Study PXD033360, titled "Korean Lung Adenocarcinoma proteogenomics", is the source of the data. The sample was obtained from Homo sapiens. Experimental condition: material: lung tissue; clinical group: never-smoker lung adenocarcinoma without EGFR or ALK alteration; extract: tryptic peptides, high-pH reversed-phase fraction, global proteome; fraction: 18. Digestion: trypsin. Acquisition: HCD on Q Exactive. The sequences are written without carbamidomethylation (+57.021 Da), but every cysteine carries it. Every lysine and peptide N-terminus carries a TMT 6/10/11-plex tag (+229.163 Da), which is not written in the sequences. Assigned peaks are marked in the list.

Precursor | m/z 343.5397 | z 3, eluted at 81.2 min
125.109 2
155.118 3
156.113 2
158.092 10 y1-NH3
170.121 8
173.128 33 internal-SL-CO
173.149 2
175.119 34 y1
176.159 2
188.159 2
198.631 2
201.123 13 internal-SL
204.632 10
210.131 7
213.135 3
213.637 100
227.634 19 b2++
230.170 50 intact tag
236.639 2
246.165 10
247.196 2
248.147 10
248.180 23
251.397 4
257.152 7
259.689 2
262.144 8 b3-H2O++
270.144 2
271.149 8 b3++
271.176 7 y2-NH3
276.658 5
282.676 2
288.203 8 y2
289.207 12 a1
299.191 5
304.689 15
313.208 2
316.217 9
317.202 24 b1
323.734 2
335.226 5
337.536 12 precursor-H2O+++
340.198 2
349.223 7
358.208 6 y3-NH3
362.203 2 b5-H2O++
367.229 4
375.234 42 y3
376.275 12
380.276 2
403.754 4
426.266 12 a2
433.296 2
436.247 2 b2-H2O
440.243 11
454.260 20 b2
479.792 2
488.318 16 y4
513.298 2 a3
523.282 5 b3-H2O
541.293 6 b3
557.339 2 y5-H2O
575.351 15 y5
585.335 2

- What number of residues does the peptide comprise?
  7 amino acid residues.

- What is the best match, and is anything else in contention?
    SHSLSIR (prob. 99%)

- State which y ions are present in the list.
  y1, y2, y3, y4 and y5.

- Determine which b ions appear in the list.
  b1, b2 and b3.